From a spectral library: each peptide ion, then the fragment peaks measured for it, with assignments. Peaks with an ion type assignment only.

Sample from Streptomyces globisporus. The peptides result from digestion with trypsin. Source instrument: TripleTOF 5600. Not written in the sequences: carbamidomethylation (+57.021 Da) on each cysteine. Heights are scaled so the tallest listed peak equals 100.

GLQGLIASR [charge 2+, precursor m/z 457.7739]
84.046 8 imm Q-NH3
86.098 29 imm L/I
143.120 49 a2
171.115 25 b2
175.121 8 y1
262.152 11 y2
271.178 3 a3
282.145 3 b3-NH3
299.174 18 b3
333.189 41 y3
356.186 3 b4
363.720 29 y7-H2O(2+)
364.215 3 y7-NH3(2+)
372.725 22 y7(2+)
446.268 43 y4
452.249 3 b5-NH3
469.284 7 b5
559.357 14 y5
616.376 100 y6
727.403 19 y7-NH3
744.431 40 y7
Posterior probability: 99%

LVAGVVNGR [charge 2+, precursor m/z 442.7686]
72.083 5 imm V
86.098 18 imm L/I
175.118 2 y1
185.167 57 a2
213.162 37 b2
232.140 1 y2
284.200 5 b3
327.204 1 internal VAGV
329.154 2 y3-NH3
336.693 2 y7(2+)
341.222 4 b4
346.183 4 y3
386.234 1 y8(2+)
440.281 2 b5
445.253 15 y4
544.320 4 y5
601.344 21 y6
655.360 1 y7-NH3
672.376 100 y7
771.436 5 y8
Posterior probability: 99%